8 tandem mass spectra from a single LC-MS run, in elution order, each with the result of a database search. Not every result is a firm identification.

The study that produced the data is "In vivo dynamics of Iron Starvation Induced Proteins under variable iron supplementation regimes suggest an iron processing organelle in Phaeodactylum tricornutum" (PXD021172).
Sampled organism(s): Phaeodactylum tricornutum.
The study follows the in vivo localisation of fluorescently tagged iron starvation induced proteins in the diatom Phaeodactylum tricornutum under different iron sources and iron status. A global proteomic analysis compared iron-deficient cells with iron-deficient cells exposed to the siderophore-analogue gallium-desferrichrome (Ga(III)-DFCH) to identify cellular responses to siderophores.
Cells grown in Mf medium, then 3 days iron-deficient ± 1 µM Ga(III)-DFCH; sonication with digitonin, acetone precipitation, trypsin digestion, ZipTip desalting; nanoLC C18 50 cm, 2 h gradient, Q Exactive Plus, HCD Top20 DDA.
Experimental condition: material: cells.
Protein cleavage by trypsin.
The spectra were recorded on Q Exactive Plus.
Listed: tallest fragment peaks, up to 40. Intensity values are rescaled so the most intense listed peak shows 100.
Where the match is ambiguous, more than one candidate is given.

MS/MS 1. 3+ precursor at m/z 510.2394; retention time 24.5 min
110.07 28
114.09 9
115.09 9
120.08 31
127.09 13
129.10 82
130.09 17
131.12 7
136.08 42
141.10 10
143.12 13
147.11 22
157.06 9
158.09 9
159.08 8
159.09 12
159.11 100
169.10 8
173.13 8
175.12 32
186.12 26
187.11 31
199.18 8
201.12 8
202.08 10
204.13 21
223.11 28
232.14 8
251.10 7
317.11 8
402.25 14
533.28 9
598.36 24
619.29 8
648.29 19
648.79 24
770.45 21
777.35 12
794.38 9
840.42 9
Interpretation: SVSNDWEEH(cam)AAVK
Probability: 0.20
Alternative assignments: SVSNDWE(cam)EHAAVK (prob. 0.10); SVSNDWEE(cam)HAAVK (prob. 0.10)
Assignments under the best match: 147.11: y1, 159.11: y3^2, 840.42: y7, 187.11: b2, 129.10: y1-18, 130.09: y1-17, 619.29: y10-18^2, 169.10: b2-18, 317.11: SND internal, 110.07: imm(H), 159.09: imm(W)

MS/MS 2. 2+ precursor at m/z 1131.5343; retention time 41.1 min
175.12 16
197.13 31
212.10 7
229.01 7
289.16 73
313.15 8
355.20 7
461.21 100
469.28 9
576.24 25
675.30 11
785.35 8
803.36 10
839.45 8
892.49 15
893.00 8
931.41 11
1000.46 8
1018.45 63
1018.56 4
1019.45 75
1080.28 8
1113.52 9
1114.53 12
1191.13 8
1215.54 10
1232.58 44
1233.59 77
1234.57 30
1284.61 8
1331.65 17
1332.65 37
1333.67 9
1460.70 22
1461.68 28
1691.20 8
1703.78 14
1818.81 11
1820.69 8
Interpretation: LTASADN(deam)QEVTISQQVDGDNR
Probability: 0.60
Alternative assignments: LTASADNQ(deam)EVTISQQVDGDNR (prob. 0.20)
Assignments under the best match: 175.12: y1, 289.16: y2, 461.21: y4, 576.24: y5, 675.30: y6, 803.36: y7, 1018.45: y9, 1232.58: y11, 1460.70: y13, 1703.78: y15, 1818.81: y16, 931.41: b9, 1331.65: b13, 785.35: y7-18, 1000.46: y9-18, 1114.53: y10-17, 1215.54: y11-17, 197.13: b2-18, 355.20: b4-18, 1113.52: b11-18, 1019.45: y9+i

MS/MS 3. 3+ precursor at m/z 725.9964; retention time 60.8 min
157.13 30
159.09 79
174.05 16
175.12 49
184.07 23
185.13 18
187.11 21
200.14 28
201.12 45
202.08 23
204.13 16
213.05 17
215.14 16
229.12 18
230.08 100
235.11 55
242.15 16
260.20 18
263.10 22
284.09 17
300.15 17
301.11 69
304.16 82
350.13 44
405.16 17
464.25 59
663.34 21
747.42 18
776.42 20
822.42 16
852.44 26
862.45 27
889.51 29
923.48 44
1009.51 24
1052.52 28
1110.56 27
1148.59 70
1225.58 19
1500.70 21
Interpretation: NDAIDFGW(diox)DTFDEETKLK
Probability: 0.85
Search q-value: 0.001; Protein match: Uncharacterized protein (PTTT1_LOCUS15334, A0A8J9T9Z0); Protein positions: 106-123
Assignments: 260.20: y2, 747.42: y6, 862.45: y7, 1009.51: y8, 1110.56: y9, 1225.58: y10, 1500.70: y12, 230.08: b2, 301.11: b3, 213.05: b2-17, 284.09: b3-17, 202.08: a2, 300.15: DAI internal, 159.09: imm(W)

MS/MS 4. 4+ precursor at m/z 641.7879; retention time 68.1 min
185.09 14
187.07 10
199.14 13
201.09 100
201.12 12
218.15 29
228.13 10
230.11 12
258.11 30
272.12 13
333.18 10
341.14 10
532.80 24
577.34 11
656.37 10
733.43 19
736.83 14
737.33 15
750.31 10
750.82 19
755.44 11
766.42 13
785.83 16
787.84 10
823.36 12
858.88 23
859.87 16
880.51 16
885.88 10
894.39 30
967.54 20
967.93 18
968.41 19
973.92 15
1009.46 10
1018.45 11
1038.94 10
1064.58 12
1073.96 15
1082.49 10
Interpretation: AEAEGATFAAAVLPYVASC(cam)NAEDAK, carrying a calcium ion in place of two protons (+37.947 Da) at an undetermined site
Probability: 0.40
Assignments: 218.15: y2, 333.18: y3, 787.84: y14^2, 823.36: y15^2, 858.88: y16^2, 894.39: y17^2, 967.93: y18^2, 1018.45: y19^2, 1082.49: y21^2, 201.09: b2, 272.12: b3, 201.12: y2-17, 885.88: y17-17^2, 1009.46: y19-18^2, 1073.96: y21-17^2, 187.07: EG internal, 230.11: GAT internal, 258.11: AEG internal

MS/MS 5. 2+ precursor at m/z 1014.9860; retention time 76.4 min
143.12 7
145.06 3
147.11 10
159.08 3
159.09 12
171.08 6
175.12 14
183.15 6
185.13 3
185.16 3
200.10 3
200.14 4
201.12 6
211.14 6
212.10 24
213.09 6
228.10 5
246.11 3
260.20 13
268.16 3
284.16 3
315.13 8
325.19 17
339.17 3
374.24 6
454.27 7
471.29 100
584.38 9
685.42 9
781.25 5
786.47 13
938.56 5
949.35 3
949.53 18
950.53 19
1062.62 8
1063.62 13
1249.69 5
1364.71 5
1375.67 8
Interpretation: SGTSW(diox)DDWLYTTLPNLK
Probability: 0.75
Alternative assignments: SGTSWDDW(diox)LYTTLPNLK (prob. 0.10)
Protein match: Flavodoxin-like domain-containing protein (PTTT1_LOCUS35102, A0A8J9X989); Protein positions: 99-115
Assignments under the best match: 147.11: y1, 260.20: y2, 374.24: y3, 471.29: y4, 584.38: y5, 685.42: y6, 786.47: y7, 949.53: y8, 1062.62: y9, 145.06: b2, 246.11: b3, 781.25: b7, 454.27: y4-17, 228.10: b3-18, 315.13: b4-18, 159.08: GT internal, 183.15: LP-28 internal, 211.14: LP internal, 212.10: PN internal, 325.19: LPN internal, 159.09: imm(W), 950.53: y8+i

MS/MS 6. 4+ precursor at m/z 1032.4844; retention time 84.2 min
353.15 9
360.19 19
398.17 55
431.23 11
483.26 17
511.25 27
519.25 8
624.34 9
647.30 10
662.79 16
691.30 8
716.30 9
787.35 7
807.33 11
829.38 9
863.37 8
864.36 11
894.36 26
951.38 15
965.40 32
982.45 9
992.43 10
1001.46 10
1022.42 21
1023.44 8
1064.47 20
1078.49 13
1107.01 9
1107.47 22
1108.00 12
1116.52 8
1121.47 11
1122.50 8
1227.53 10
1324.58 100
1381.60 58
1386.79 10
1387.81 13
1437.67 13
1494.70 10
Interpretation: YAYIIENDGFTE(cam)KAEAEGATFAAAVLPYVASC(cam)NAEDAK
Probability: 0.10
Alternative assignments: YAYIIENDGFTEKAE(cam)AEGATFAAAVLPYVASC(cam)NAEDAK (prob. 0.10); YAYIIENDGFTEKAEAE(cam)GATFAAAVLPYVASC(cam)NAEDAK (prob. 0.10)
Assignments under the best match: 647.30: y6, 807.33: y7, 894.36: y8, 965.40: y9, 1064.47: y10, 1227.53: y11, 1324.58: y12, 662.79: y12^2, 1437.67: y13, 398.17: b3, 511.25: b4, 624.34: b5, 982.45: b8, 1001.46: b17^2, 1107.01: b20-18^2, 483.26: a4, 360.19: PYV internal, 431.23: PYVA internal

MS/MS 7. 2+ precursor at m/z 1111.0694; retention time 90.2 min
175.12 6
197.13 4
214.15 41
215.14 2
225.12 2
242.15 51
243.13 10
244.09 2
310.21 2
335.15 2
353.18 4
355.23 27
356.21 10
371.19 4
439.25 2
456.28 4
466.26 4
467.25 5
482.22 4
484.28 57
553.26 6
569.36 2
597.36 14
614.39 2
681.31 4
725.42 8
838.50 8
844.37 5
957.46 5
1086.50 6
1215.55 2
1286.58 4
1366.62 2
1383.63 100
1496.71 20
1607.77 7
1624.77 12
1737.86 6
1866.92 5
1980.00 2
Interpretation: (cam)-ALLELQLPAEELYQAFC(cam)R
Probability: 0.70
Assignments: 175.12: y1, 335.15: y2, 482.22: y3, 553.26: y4, 681.31: y5, 844.37: y6, 957.46: y7, 1086.50: y8, 1215.55: y9, 1286.58: y10, 1383.63: y11, 1496.71: y12, 1624.77: y13, 1737.86: y14, 1980.00: y16, 242.15: b2, 355.23: b3, 484.28: b4, 597.36: b5, 725.42: b6, 838.50: b7, 1366.62: y11-17, 466.26: b4-18, 214.15: a2, 456.28: a4, 569.36: a5, 215.14: LE-28 internal, 225.12: LE-18 internal, 243.13: LE internal, 353.18: ELQ-18 internal, 371.19: ELQ internal

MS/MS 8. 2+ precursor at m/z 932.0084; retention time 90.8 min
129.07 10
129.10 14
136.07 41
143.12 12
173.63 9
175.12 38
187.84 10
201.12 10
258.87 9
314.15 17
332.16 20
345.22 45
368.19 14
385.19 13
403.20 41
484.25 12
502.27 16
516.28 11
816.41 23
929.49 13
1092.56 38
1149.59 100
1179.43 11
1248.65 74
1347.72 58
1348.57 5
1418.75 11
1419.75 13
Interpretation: ISMLAVVGYLVQEN(deam)GIR
Probability: 0.98
Assignments: 175.12: y1, 345.22: y3, 816.41: y7, 929.49: y8, 1092.56: y9, 1149.59: y10, 1248.65: y11, 1347.72: y12, 1418.75: y13, 201.12: b2, 332.16: b3, 516.28: b5, 314.15: b3-18, 403.20: SMLA internal, 136.07: imm(Y), 1419.75: y13+i